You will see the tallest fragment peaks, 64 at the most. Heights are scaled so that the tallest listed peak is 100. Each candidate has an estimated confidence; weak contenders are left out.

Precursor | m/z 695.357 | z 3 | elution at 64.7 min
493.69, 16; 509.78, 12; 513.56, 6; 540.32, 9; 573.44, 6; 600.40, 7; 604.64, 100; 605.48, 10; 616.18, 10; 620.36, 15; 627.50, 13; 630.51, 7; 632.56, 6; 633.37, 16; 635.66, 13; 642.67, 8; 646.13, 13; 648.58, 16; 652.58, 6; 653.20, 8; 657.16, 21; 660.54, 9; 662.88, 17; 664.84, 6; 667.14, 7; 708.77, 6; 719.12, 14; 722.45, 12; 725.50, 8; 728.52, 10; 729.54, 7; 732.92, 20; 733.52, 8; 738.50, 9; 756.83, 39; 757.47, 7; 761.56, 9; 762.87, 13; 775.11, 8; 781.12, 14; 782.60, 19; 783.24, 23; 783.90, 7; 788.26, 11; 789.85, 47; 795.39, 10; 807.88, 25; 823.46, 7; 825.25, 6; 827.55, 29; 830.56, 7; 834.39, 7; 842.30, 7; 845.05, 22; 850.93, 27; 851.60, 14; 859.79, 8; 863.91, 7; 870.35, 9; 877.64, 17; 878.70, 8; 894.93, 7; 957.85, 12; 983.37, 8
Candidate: VANVHVAADERDGDVTFLR
Chance of being right: 99%
PTMs: none | Calculated mass: 2083.0447 Da | Share of listed intensity explained: 21% | Bond coverage: 5 of 18 | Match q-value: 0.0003 | Protein: DNA mismatch repair protein MutS (mutS, A0A8T5CHU7) | Location: 738-756 | Measured neutral mass: 2083.049 Da | Residues the ladder does not order: V1-A2, N3-H5, V6-D9, E10-D14, T16-R19
Peak annotations: 604.64 y(10)^2, 635.66 y(5), 725.50 b(14)^2, 775.11 b(15)^2, 782.60 y(14)^2, 877.64 b(9), 878.70 b(9) isotope, 957.85 y(17)^2

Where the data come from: The sample analysed here came from Haloferax volcanii. Sample conditions: material: cytoplasmic extract, nickel affinity eluate; extract: His6-tag co-affinity isolation, tryptic digest. Peptides were generated by digestion with trypsin. Spectra were recorded on LTQ Orbitrap Velos using CID fragmentation. Expect fragment mass errors of up to 0.5 m/z.